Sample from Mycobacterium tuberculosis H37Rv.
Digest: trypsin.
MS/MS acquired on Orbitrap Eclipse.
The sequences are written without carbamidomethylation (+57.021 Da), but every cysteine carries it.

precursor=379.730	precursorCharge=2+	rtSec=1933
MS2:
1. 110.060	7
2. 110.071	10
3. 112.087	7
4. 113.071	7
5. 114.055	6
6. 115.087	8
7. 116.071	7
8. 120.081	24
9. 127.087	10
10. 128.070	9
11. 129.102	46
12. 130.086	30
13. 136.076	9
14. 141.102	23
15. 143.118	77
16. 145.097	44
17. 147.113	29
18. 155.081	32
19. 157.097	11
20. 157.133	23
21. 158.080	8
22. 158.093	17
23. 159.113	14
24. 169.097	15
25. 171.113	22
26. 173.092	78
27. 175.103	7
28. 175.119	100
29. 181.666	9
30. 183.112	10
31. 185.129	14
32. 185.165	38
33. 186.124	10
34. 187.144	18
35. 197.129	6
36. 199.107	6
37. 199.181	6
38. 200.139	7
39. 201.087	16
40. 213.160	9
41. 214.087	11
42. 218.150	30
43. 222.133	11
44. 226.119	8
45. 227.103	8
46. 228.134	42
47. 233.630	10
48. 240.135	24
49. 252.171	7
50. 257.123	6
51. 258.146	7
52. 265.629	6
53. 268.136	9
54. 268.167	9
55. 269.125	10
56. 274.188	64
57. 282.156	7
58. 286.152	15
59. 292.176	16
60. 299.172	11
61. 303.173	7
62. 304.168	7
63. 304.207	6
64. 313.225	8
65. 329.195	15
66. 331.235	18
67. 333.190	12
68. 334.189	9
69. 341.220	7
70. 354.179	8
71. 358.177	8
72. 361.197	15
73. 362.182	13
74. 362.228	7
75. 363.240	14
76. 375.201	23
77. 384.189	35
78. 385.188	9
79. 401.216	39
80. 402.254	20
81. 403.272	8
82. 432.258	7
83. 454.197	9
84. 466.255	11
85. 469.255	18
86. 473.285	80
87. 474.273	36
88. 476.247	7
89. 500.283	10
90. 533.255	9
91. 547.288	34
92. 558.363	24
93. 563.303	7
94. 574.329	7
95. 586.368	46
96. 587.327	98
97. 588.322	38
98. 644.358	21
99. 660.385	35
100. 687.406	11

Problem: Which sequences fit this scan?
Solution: ATLAVQR
Probability correct: 99%

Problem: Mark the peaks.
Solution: 112.087 [imm. R-NH3], 145.097 [a2], 155.081 [b2-H2O], 158.093 [y1-NH3], 173.092 [b2], 175.119 [y1], 268.167 [b3-H2O], 286.152 [y2-NH3], 299.172 [internal-AVQ], 303.173 [y2], 402.254 [y3], 473.285 [y4], 586.368 [y5], 687.406 [y6]

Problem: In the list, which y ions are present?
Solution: y1, y2, y3, y4, y5 and y6.